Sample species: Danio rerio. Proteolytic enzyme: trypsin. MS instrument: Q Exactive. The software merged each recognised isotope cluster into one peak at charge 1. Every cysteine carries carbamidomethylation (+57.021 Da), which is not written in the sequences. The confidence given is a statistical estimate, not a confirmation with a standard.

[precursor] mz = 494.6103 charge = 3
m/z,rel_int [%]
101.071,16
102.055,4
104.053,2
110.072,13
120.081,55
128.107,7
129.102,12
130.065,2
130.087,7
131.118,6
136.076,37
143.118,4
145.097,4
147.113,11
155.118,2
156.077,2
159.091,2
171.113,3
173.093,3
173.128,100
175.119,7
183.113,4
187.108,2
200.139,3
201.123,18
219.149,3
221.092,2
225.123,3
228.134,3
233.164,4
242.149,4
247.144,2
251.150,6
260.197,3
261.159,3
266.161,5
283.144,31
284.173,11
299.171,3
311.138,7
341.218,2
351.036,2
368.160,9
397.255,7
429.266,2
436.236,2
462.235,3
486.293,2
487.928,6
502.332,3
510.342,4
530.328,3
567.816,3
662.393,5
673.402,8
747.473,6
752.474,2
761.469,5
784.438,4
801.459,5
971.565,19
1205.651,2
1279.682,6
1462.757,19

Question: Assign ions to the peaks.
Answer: 101.07 [imm Q], 110.07 [imm H], 120.08 [imm F], 129.10 [y1-H2O], 130.09 [y1-NH3], 136.08 [imm Y], 143.12 [internal-GL-CO], 147.11 [y1], 171.11 [internal-GL], 173.13 [a2], 183.11 [b2-H2O], 201.12 [b2], 219.15 [internal-VF-CO], 221.09 [internal-YG], 242.15 [internal-LQ], 247.14 [internal-VF], 251.15 [internal-LH], 266.16 [y2-H2O], 283.14 [internal-FY-CO], 284.17 [y2], 299.17 [internal-GLQ], 311.14 [internal-FY], 368.16 [internal-FYG], 397.26 [y3], 462.24 [internal-YGLQ], 486.29 [y8++], 510.34 [y4], 567.82 [y9++], 673.40 [y5], 784.44 [y6-NH3], 801.46 [y6], 971.57 [y8]

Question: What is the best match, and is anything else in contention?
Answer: TVFYGLQYILHK (0.99)